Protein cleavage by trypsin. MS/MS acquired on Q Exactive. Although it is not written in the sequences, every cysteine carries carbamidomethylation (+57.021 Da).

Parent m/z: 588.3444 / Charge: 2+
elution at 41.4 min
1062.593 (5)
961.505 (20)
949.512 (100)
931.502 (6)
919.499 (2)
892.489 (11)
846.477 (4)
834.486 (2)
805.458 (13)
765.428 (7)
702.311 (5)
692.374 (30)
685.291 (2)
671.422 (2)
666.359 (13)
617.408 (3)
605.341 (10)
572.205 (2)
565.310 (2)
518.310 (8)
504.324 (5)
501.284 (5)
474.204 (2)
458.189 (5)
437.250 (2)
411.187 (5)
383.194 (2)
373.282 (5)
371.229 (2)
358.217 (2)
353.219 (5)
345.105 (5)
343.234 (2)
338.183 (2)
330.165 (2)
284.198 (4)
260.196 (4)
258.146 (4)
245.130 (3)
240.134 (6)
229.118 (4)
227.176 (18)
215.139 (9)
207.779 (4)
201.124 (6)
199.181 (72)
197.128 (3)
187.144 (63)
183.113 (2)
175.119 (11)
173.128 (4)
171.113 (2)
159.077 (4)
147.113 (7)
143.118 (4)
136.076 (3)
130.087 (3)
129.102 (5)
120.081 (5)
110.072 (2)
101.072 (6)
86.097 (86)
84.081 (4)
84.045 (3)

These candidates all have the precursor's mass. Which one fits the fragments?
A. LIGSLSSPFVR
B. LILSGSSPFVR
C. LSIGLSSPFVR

Which one? A, LIGSLSSPFVR. Matched b and y ions: 11 for A, 7 for B and 8 for C.

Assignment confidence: 0.99
Identified fragments: immonium L/I 86.10; immonium F 120.08; int. IG-CO 143.12; int. IG 171.11; int. SL-CO 173.13; y1 175.12; int. SL-H2O 183.11; a2 199.18; int. SL 201.12; b2 227.18; int. IGS-H2O 240.13; int. PF 245.13; int. IGS 258.15; b3 284.20; a4 343.23; b4-H2O 353.22; b4 371.23; y4-NH3 501.28; y4 518.31; y5 605.34; y6 692.37; y7 805.46; y8 892.49; y9-H2O 931.50; y9 949.51; y10 1062.59